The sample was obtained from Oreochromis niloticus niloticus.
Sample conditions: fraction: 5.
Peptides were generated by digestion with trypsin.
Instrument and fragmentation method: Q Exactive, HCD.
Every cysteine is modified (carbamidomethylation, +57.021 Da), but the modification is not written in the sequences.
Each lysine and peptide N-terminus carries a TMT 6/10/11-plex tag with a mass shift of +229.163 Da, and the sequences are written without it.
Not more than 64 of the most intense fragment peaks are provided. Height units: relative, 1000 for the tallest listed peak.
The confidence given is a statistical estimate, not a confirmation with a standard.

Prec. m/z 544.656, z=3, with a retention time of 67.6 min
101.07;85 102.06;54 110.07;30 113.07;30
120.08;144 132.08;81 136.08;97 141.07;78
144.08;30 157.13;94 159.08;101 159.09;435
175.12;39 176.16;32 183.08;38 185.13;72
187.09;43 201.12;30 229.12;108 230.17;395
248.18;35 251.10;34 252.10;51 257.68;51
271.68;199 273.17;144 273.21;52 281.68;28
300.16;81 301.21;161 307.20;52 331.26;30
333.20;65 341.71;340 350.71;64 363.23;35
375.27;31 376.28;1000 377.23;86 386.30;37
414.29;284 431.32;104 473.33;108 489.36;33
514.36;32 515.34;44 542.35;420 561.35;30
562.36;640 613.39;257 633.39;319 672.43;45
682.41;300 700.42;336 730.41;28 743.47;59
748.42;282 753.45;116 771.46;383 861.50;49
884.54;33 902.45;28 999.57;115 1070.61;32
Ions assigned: y1+ (376.28), y2+ (562.36), Imm-W (159.09), b3+ (542.35), whole tag (230.17), b6+ (771.46), b5+ (700.42), y3+ (633.39), b5-H2O+ (682.41), b2+ (414.29), y4+ (748.42), b4+ (613.39), b1+ (301.21), y2-NH3++ (273.17), b6-H2O+ (753.45), b8+ (999.57), internal LN(+0.98) (229.12), internal AS (159.08), internal AL-CO (157.13), Imm-Q (101.07), internal ALN(+0.98) (300.16), internal AS-H2O (141.07), internal AL (185.13), a6+ (743.47), a1+ (273.21), y5+ (861.50), a5+ (672.43), a2+ (386.30), b7+ (884.54), b9+ (1070.61), a3+ (514.36), internal LN(+0.98)-CO (201.12), y2++ (281.68), y4-H2O+ (730.41)
Candidates, best first:
1. ALQASALN(+0.98)AWK (firm)
Modifications: deamidation on N8
Formula: C69[13C]8H124N16[15N]2O20
Calculated mass: 1630.9448 Da
From protein: Fructose-bisphosphate aldolase (ALDOC, A0A669BD16)
Position in protein: 364-374
Taxon: Oreochromis niloticus
Order not shown by the fragments: none